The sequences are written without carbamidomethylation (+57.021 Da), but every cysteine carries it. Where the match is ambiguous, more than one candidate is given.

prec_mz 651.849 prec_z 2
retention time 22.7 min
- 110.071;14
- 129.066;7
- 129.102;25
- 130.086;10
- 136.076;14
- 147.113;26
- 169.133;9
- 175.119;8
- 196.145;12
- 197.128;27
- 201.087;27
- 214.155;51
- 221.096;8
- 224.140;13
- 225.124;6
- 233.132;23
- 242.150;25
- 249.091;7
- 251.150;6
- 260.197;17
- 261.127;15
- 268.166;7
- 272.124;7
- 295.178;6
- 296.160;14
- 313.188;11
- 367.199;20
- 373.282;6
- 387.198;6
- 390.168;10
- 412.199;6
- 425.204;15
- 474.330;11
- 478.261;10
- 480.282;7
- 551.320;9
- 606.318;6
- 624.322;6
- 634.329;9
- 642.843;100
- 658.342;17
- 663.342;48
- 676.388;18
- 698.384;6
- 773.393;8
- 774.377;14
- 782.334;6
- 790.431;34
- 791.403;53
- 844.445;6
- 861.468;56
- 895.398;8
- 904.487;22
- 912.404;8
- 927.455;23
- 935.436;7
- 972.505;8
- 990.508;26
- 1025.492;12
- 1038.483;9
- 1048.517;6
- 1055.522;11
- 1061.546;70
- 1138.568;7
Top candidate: QLAEANSDTILK
ID confidence: 99%
PTMs: none
Calculated monoisotopic mass: 1301.6827 Da
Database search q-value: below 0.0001
Measured neutral mass: 1301.683 Da
Stretches of unproven order: Q1-L2, S7-D8
Ion assignments: 129.102 [y1-H2O], 130.086 [y1-NH3], 147.113 [y1], 201.087 [internal AE], 214.155 [a2], 224.140 [b2-H2O], 225.124 [b2-NH3], 242.150 [b2], 260.197 [y2], 272.124 [internal AEA], 295.178 [b3-H2O], 296.160 [b3-NH3], 313.188 [b3], 373.282 [y3], 425.204 [b4-NH3], 474.330 [y4], 642.843 [p-H2O²⁺], 676.388 [y6], 790.431 [y7], 844.445 [y8-NH3], 861.468 [y8], 912.404 [b9-H2O], 972.505 [y9-H2O], 990.508 [y9], 1025.492 [b10-H2O], 1061.546 [y10], 1138.568 [b11-H2O]
Likely also present: M[+15.9949]TQNNFAIGYK (2+), giving 249.091 [b2], 367.199 [y3], 480.282 [y4], 551.320 [y5], 698.384 [y6]

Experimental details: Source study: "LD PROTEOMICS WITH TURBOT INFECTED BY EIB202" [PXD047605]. The analysed material came from Scophthalmus maximus. Recorded for this sample: material: liver lipid droplets; time: 48 hours post-injection; treatment: PBS injection (control). The proteins underwent trypsin digestion. Acquired on Q Exactive HF with HCD.